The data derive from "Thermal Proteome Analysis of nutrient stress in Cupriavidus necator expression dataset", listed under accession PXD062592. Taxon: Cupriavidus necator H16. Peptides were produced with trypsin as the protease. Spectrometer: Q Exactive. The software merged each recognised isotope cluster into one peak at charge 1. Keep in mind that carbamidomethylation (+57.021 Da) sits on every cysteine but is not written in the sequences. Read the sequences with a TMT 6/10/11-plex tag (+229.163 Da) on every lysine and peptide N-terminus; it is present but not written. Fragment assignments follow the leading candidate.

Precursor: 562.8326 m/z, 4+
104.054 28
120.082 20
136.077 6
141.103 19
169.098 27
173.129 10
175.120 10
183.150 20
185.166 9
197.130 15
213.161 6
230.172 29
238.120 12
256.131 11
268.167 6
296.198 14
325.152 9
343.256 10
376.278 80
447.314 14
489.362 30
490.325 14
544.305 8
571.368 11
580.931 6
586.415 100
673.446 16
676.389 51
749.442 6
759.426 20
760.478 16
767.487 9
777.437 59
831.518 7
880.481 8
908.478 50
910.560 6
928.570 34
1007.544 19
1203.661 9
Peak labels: 104.054 is imm(M); 120.082 is imm(F); 141.103 is int PA-CO; 169.098 is int PA; 185.166 is int VI-CO; 197.130 is int VP; 213.161 is int VI; 230.172 is whole tag; 238.120 is int PAS-H2O; 256.131 is int PAS; 268.167 is int VPA; 343.256 is b1; 376.278 is y1; 489.362 is y2; 490.325 is b2; 586.415 is y3; 673.446 is y4; 676.389 is b4; 749.442 is a5; 759.426 is b5-H2O; 760.478 is y5; 777.437 is b5; 831.518 is y6; 880.481 is a6; 908.478 is b6; 910.560 is y7-H2O; 928.570 is y7; 1007.544 is b7; 1203.661 is b9-H2O
Interpretation: LFADTMVITVPASSPIK
Probability: 99%
Mods: only the fixed ones; Theoretical neutral mass: 2247.2954 Da; Precursor error: +2.6 ppm; Bond coverage: 13 of 16